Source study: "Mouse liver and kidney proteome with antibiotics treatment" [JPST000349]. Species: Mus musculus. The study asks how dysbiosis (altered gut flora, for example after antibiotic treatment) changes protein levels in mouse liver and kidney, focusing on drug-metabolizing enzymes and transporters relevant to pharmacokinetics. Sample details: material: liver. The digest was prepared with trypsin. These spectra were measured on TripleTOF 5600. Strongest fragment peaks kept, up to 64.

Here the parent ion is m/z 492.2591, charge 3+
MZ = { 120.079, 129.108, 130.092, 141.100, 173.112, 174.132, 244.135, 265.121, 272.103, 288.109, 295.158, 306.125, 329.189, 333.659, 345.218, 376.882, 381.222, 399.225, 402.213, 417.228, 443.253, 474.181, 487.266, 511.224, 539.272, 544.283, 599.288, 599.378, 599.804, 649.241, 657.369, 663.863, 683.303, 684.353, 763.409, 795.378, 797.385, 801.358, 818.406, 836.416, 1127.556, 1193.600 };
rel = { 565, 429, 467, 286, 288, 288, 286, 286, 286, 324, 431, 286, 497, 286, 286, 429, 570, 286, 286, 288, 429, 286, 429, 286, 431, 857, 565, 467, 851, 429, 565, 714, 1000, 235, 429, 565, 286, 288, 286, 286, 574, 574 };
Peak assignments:
immonium F 120.079
y4++ 244.135
y6++ 329.189
y4 487.266
y5 544.283
y6 657.369
b8 818.406
Proposed peptides: {"FDGKTPATLGPNTR": "60%"}
Neutral mass: 1473.755 Da